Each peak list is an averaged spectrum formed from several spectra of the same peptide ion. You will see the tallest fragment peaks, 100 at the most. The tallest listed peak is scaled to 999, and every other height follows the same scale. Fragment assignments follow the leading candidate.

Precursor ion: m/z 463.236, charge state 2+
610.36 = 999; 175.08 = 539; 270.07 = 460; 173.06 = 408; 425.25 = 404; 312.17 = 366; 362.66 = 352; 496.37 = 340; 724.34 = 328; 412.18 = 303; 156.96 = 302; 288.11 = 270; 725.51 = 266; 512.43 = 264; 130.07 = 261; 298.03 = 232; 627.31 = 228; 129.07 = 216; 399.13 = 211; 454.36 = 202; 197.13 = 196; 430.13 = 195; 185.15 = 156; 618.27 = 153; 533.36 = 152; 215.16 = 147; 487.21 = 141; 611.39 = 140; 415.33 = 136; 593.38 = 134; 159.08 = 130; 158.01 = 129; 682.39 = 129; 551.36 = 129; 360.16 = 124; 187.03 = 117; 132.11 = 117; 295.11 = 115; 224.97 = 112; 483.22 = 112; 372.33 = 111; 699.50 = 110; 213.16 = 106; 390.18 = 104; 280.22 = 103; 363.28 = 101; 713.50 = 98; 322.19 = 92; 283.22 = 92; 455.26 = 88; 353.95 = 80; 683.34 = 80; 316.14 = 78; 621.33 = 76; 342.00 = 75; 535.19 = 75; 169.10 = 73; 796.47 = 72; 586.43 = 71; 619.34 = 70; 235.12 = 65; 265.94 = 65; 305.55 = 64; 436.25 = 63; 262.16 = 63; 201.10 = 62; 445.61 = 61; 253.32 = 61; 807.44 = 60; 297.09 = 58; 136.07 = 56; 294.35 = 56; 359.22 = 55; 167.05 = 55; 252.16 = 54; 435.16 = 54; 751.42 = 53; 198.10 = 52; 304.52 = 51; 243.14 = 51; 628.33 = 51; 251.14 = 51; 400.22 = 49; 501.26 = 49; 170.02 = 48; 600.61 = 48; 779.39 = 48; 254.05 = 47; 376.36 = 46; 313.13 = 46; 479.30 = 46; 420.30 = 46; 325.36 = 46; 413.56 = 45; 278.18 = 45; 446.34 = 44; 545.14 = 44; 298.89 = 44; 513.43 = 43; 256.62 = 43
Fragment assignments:
175.08 → y1
312.17 → y2
425.25 → y3
496.37 → y4
610.36 → y5
796.47 → y6
316.14 → b2
430.13 → b3
501.26 → b4
751.42 → b6
295.11 → y2-NH3
479.30 → y4-NH3
779.39 → y6-NH3
298.03 → b2-H2O
412.18 → b3-H2O
483.22 → b4-H2O
288.11 → a2
454.36 → precursor-H2O++
159.08 → W immonium
611.39 → y5 13C
Leading candidate: EWNAIHR
Assignment confidence: 0.99
Formula: C41H60N14O11
Calculated mass: 924.4566 Da
Matched intensity: 35%
Cleavages seen: 6 of 6

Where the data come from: Sample organism: Escherichia coli. Ions fragmented via HCD. Low-resolution MS/MS; allow 0.5 m/z on fragment masses.